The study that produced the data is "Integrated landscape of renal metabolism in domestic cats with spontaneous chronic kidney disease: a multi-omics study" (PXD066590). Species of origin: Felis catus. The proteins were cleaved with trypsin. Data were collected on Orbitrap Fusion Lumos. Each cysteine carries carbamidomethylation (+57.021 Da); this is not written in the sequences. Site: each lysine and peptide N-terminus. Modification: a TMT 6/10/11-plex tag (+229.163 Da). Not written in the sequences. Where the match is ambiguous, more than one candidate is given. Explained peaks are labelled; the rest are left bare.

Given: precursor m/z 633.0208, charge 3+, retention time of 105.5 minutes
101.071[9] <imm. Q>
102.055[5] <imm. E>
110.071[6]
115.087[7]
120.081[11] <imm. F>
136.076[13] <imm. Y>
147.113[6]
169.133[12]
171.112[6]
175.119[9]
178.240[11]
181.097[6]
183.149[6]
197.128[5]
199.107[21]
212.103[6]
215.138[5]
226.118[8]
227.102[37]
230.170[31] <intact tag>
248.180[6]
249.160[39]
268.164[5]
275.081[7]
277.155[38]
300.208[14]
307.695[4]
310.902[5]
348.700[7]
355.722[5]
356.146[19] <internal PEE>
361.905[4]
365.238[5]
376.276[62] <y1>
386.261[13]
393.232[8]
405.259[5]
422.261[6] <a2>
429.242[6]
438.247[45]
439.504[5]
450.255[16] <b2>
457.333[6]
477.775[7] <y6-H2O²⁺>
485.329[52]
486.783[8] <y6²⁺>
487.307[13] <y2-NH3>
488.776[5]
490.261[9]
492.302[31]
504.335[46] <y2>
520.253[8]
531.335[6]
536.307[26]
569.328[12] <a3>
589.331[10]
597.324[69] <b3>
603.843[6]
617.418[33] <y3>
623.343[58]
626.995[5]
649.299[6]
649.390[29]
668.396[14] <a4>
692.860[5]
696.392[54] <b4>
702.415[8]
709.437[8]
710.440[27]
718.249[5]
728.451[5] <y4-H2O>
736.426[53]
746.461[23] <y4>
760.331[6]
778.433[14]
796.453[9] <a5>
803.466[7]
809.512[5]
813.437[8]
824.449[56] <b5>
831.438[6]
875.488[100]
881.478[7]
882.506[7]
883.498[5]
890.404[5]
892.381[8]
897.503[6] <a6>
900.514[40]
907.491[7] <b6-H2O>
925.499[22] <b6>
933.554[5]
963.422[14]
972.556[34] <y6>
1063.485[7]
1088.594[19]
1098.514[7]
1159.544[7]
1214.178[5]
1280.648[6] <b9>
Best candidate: GYFVQTPEELQK [99%]
PTMs: only the fixed ones
Elemental formula: C82[13C]8H139N17[15N]2O25
Precursor mass error: +0.4 ppm
Share of listed intensity explained: 37%
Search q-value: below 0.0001
Protein: 2-hydroxyacyl-CoA lyase (HACL1, A0ABI7ZXF7)
Location: 532-543
Taxon: Felis catus
Order not fixed by the main ion series: G1-Y2, P7-E8